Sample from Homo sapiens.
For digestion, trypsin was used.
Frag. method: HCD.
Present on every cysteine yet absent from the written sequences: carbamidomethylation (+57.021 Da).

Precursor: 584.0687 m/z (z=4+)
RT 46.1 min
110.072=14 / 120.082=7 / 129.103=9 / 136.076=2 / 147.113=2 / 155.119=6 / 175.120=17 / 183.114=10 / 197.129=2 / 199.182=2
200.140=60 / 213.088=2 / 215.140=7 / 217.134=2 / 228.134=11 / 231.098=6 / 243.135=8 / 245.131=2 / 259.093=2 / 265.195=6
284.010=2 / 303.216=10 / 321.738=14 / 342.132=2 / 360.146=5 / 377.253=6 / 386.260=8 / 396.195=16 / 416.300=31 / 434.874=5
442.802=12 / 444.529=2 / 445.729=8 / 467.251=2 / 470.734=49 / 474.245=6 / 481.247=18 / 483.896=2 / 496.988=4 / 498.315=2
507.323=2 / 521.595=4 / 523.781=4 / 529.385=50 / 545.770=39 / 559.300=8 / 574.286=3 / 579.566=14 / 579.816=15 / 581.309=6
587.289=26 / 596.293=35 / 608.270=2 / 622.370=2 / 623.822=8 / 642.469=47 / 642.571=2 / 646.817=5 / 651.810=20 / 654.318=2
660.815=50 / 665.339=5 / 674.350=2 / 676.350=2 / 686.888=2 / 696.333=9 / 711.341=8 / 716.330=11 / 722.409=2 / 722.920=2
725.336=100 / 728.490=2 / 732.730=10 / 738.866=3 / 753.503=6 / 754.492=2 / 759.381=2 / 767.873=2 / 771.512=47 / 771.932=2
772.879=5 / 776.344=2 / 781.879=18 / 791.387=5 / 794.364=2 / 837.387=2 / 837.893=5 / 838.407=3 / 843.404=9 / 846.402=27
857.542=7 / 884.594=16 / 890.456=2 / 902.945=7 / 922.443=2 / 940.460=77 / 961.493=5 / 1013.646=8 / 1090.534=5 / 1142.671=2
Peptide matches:
- HGERPVDVAETEELELLLKR [99%]
Mods: none
Error: +3.0 ppm
Share of listed intensity explained: 73%
Organism: Homo sapiens
Neutral mass: 2332.246 Da
Order not shown by the fragments: G2-V6
Ion assignments: imm. H (110.072) | y1 (175.120) | internal-PV (197.129) | y3-NH3^2 (200.140) | internal-ET-H2O (213.088) | internal-EL-CO (215.140) | internal-ET (231.098) | internal-EL (243.135) | internal-EE (259.093) | y4^2 (265.195) | y2 (303.216) | y5^2 (321.738) | y6-H2O^2 (377.253) | y6^2 (386.260) | b7^2 (396.195) | y3 (416.300) | y7^2 (442.802) | b8^2 (445.729) | b9^2 (481.247) | b13^3 (483.896) | y8-H2O^2 (498.315) | y8^2 (507.323) | y4 (529.385) | b10^2 (545.770) | precursor-H2O^4 (579.566) | precursor-NH3^4 (579.816) | b11-H2O^2 (587.289) | b11^2 (596.293) | y10^2 (622.370) | y5 (642.469) | b12-H2O^2 (651.810) | b12^2 (660.815) | b6 (676.350) | y11^2 (686.888) | b13-H2O^2 (716.330) | y12^2 (722.409) | b13^2 (725.336) | y19^3 (732.730) | y6-H2O (753.503) | y6-NH3 (754.492) | y6 (771.512) | b14-H2O^2 (772.879) | b14^2 (781.879) | b7 (791.387) | b15-NH3^2 (837.893) | b15^2 (846.402) | y7 (884.594) | b8 (890.456) | b16^2 (902.945) | b9 (961.493) | y8 (1013.646) | b10 (1090.534)